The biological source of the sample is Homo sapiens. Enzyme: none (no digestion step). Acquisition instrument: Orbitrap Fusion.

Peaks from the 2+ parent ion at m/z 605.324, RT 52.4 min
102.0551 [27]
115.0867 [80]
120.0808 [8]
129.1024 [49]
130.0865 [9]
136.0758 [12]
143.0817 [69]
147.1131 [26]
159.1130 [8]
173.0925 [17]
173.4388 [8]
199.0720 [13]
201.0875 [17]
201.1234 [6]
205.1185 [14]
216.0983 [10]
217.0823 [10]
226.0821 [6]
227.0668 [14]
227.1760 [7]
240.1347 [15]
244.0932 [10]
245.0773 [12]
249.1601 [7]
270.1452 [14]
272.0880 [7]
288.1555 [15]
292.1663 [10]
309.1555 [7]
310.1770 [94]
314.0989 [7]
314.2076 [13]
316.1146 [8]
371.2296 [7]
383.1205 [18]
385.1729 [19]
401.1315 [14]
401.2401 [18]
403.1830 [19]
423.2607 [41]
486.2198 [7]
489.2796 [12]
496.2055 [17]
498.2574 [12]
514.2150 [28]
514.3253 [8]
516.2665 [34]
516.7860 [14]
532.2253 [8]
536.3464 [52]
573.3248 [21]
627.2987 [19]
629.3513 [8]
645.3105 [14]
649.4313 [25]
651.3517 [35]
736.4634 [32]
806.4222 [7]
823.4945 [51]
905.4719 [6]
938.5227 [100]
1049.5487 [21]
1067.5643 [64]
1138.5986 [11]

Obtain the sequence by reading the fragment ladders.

The neutral mass of the precursor (m/z 605.324, 2+) is 1208.633 Da.

y-ion ladder, read starting at the C-terminus, from H2O plus a proton (19.018):
y1 147.1131: +128.0953 = K
y2 310.1770: +163.0639 = Y
y3 423.2607: +113.0837 = L/I
y4 536.3464: +113.0857 = L/I
y5 649.4313: +113.0849 = L/I
y6 736.4634: +87.0321 = S
y7 823.4945: +87.0311 = S
y8 938.5227: +115.0282 = D
y9 1067.5643: +129.0416 = E
y10 1138.5986: +71.0343 = A
Gap between the last y ion and the whole peptide (MH+): 71.04 = A

Record: peptide AAEDSSLLIYK, matched; mass 1208.629 Da, calculated. Caveat: nothing in these steps tells L from I.

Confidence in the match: almost certain
Assignments: 102.0551 = imm. E, 115.0867 = a2, 129.1024 = y1-H2O, 130.0865 = y1-NH3, 136.0758 = imm. Y, 143.0817 = b2, 147.1131 = y1, 173.0925 = int AE-CO, 201.0875 = int AE, 201.1234 = int SL, 217.0823 = int ED-CO, 227.0668 = int ED-H2O, 227.1760 = int LL, 245.0773 = int ED, 270.1452 = int SSL-H2O, 288.1555 = int SSL, 292.1663 = y2-H2O, 310.1770 = y2, 314.2076 = int SLL, 316.1146 = int AED, 401.2401 = int SSLL, 403.1830 = int DSSL, 423.2607 = y3, 536.3464 = y4, 649.4313 = y5, 736.4634 = y6, 823.4945 = y7, 938.5227 = y8, 1049.5487 = y9-H2O, 1067.5643 = y9, 1138.5986 = y10